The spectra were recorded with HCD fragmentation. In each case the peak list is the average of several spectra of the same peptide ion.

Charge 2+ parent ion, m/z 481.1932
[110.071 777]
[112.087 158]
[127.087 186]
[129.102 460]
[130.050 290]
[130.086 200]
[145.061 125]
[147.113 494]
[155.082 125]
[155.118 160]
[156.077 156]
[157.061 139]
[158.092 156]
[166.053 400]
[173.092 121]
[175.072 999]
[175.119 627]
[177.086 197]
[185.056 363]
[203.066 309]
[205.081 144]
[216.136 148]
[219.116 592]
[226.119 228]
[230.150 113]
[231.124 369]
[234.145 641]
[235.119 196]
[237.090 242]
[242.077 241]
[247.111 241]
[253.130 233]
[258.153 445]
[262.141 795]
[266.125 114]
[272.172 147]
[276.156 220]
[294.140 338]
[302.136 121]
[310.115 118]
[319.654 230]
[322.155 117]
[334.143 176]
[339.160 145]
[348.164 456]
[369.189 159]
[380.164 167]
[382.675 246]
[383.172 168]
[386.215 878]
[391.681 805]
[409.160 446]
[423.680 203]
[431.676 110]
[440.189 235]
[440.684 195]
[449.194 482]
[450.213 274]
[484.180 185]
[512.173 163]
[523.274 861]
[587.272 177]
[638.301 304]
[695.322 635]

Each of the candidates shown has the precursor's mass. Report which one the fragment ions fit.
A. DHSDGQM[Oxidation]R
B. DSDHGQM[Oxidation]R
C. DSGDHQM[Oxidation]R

Answer: C, DSGDHQM[Oxidation]R.

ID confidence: very high
Peak annotations: 110.071 -> imm(H) | 112.087 -> imm(R-NH3) | 158.092 -> y1-NH3 | 175.072 -> a2 | 175.119 -> y1 | 185.056 -> b2-H2O | 203.066 -> b2 | 242.077 -> b3-H2O | 258.153 -> y2-CH4SO | 262.141 -> y4-CH4SO²⁺ | 294.140 -> y4²⁺ | 310.115 -> GDH internal | 322.155 -> y2 | 348.164 -> y6-CH4SO²⁺ | 380.164 -> y6²⁺ | 386.215 -> y3-CH4SO | 391.681 -> y7-CH4SO²⁺ | 423.680 -> y7²⁺ | 449.194 -> precursor-CH4SO²⁺ | 450.213 -> y3 | 484.180 -> a5 | 512.173 -> b5 | 523.274 -> y4-CH4SO | 587.272 -> y4 | 638.301 -> y5-CH4SO | 695.322 -> y6-CH4SO